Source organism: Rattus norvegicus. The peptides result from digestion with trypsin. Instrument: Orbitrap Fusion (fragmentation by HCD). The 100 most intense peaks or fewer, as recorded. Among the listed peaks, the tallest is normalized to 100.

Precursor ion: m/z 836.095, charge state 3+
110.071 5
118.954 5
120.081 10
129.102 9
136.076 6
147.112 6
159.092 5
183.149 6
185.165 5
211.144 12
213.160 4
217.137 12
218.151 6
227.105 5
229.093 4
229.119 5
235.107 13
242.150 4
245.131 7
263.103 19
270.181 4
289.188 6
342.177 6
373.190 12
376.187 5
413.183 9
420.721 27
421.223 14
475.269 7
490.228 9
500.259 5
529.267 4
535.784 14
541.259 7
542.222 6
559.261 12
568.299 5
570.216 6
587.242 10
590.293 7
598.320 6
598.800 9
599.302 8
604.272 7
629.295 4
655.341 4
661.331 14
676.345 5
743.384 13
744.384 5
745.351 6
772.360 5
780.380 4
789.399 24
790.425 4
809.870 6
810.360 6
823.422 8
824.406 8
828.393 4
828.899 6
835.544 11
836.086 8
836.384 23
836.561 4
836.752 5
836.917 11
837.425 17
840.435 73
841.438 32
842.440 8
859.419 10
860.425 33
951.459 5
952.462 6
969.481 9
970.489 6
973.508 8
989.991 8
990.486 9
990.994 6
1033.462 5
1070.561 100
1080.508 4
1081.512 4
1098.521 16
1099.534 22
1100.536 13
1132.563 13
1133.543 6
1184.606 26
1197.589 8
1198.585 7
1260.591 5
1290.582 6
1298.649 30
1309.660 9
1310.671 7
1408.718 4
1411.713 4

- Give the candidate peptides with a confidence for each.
  MLQWKPWEPLVEEPPANQWK [very high, 99%]

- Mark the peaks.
  129.102 y1-H2O; 147.112 y1; 159.092 W immonium; 217.137 a2; 245.131 b2; 373.190 b3; 413.183 int. PWE; 420.721 y7 2+; 421.223 y7 2+ isotope; 541.259 b4-H2O; 559.261 b4; 568.299 int. PLVEE; 590.293 b9-NH3 2+; 598.800 b9 2+; 599.302 b9 2+ isotope; 629.295 y5-NH3; 655.341 b10 2+; 743.384 y6; 744.384 y6 isotope; 836.086 prec 3+; 840.435 y7; 841.438 y7 isotope; 842.440 y7 2nd isotope; 951.459 y8-H2O; 952.462 y8-NH3; 969.481 y8; 970.489 y8 isotope; 1080.508 y9-H2O; 1081.512 y9-H2O isotope; 1098.521 y9; 1099.534 b8; 1100.536 b8 isotope; 1197.589 y10; 1198.585 y10 isotope; 1309.660 b10; 1310.671 b10 isotope

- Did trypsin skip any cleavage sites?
  None present.

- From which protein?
  NADH dehydrogenase [ubiquinone] 1 alpha subcomplex subunit 5 (Ndufa5, Q63362), residues 94 to 113.

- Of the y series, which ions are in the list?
  y1, y6, y7, y8, y9 and y10.

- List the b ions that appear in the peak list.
  b2, b3, b4, b8, b9 and b10.